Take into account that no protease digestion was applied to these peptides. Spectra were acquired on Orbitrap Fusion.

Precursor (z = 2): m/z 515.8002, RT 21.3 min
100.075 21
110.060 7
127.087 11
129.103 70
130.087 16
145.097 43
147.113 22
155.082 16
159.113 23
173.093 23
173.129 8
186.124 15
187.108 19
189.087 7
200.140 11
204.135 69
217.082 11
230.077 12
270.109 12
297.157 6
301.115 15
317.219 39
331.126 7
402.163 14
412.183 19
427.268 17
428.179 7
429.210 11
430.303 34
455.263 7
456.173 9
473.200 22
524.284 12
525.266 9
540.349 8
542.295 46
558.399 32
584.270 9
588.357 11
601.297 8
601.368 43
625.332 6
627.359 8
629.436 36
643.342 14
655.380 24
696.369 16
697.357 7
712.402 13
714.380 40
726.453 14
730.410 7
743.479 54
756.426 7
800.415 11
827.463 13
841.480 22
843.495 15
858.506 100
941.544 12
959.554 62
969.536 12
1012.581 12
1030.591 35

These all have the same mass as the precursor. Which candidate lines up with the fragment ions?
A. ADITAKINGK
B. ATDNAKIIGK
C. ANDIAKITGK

ATDNAKIIGK (B). Counting the matched b and y ions gives 4 for A, 15 for B and 5 for C.

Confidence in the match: 99%
Peak labels: y1-H2O at 129.10, y1-NH3 at 130.09, a2 at 145.10, y1 at 147.11, b2-H2O at 155.08, b2 at 173.09, y2-H2O at 186.12, y2-NH3 at 187.11, int TD-CO at 189.09, int AK at 200.14, y2 at 204.14, int TD at 217.08, int DN at 230.08, b3-H2O at 270.11, int DNA at 301.12, y3 at 317.22, int TDN at 331.13, b4 at 402.16, int NAKI at 427.27, int DNAK at 429.21, y4 at 430.30, b5-NH3 at 456.17, b5 at 473.20, y5 at 558.40, b6-NH3 at 584.27, b6 at 601.30, y6 at 629.44, b7-H2O at 696.37, b7-NH3 at 697.36, b7 at 714.38, y7-NH3 at 726.45, y7 at 743.48, b8 at 827.46, y8-NH3 at 841.48, y8 at 858.51, y9-H2O at 941.54, y9 at 959.55, prec at 1030.59